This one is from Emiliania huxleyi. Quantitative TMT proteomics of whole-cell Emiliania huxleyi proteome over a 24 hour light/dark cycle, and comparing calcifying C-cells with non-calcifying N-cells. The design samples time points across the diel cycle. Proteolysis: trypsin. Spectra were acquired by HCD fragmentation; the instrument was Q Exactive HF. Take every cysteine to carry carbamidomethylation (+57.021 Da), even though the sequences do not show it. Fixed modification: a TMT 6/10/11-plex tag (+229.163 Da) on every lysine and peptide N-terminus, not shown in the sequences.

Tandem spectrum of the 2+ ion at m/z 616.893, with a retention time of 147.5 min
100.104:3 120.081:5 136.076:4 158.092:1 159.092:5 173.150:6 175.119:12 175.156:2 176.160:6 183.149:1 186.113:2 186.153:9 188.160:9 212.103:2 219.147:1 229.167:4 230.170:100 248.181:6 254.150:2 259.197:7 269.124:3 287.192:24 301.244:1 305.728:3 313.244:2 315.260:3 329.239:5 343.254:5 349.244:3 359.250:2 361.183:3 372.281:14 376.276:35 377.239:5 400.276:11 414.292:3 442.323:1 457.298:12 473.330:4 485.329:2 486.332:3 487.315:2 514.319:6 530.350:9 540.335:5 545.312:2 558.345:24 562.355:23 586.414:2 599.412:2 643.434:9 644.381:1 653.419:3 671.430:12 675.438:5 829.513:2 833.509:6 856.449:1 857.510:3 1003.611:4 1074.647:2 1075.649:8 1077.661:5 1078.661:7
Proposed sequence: GLGTIWK - very strong
PTMs: only the fixed ones
Formula: C53[13C]8H99N11[15N]2O13
Matched intensity: 66%
Cleavages seen: 6 of 6
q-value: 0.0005
Protein: Succinate--CoA ligase [ADP-forming] subunit beta, mitochondrial (EMIHUDRAFT_436533, R1C2C0)
Position in protein: 77-83
Species: Emiliania huxleyi
Observed mass: 1231.771 Da
Order not fixed by the main ion series: none
Peak identities: 376.276 y1; 562.355 y2; 675.438 y3; 833.509 y5; 287.192 b1; 400.276 b2; 457.298 b3; 558.345 b4; 671.430 b5; 857.510 b6; 359.250 y1-17; 540.335 b4-18; 653.419 b5-18; 259.197 a1; 372.281 a2; 530.350 a4; 643.434 a5; 829.513 a6; 159.092 immonium W; 230.170 tag ion